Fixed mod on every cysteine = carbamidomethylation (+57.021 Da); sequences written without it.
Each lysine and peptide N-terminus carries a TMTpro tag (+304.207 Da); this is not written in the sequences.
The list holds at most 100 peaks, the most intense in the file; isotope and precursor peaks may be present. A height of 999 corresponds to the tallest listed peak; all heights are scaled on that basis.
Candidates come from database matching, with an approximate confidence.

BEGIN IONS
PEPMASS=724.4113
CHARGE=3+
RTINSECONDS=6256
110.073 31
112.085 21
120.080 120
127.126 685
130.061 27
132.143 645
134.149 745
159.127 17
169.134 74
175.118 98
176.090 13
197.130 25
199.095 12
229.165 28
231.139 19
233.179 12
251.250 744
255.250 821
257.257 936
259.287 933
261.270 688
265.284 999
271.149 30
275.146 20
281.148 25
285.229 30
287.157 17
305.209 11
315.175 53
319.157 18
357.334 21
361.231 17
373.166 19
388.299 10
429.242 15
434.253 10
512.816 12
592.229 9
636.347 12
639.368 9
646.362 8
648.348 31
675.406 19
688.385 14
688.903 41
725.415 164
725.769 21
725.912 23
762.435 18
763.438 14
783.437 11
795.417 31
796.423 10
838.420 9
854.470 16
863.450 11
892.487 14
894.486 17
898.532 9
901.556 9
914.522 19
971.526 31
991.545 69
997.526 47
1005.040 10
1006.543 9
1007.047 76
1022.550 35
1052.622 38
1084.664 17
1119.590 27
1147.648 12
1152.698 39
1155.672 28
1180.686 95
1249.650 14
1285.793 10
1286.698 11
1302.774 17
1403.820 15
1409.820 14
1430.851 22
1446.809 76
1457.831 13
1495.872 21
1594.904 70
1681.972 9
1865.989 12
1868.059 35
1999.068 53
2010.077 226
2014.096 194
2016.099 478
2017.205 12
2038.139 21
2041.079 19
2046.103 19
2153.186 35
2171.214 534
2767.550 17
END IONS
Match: GEKEQPVFAMTGLR
Confidence in the match: probable, 90%
Mods: only the fixed ones; Monoisotopic mass: 2170.2066 Da; Backbone bonds with an ion: 7 of 13; Protein match: Acylglycerol kinase, mitochondrial (Agk, G3HGK7); Location: 197-210; Taxon: Cricetulus griseus; Observed mass: 2170.212 Da; Order not shown by the fragments: G1-E4, M10-L13
What each peak is: y1 = 175.118, y6 = 648.348, y7 = 795.417, y8 = 894.486, y9 = 991.545, y10 = 1119.590, b4 = 1052.622, b5 = 1180.686, b6++ = 639.368, b7++ = 688.903, b8++ = 762.435, b9 = 1594.904, y4-NH3 = 429.242, b10-H2O++ = 854.470, b12-H2O = 1865.989, precursor = 2171.214, R-NH3 immonium = 112.085, F immonium = 120.080, reporter ion = 127.126, reporter ion = 132.143, reporter ion = 134.149, y7 isotope = 796.423

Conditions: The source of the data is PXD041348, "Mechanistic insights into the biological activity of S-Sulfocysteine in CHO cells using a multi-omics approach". The biological source of the sample is Cricetulus griseus. Sample details: run type: fraction series; strain: CHO-K1 GS; material: cells; extract: tryptic peptides, high pH reversed-phase fraction; fraction: fraction 3. Enzyme used for proteolysis: trypsin. The measurements were made on timsTOF Pro.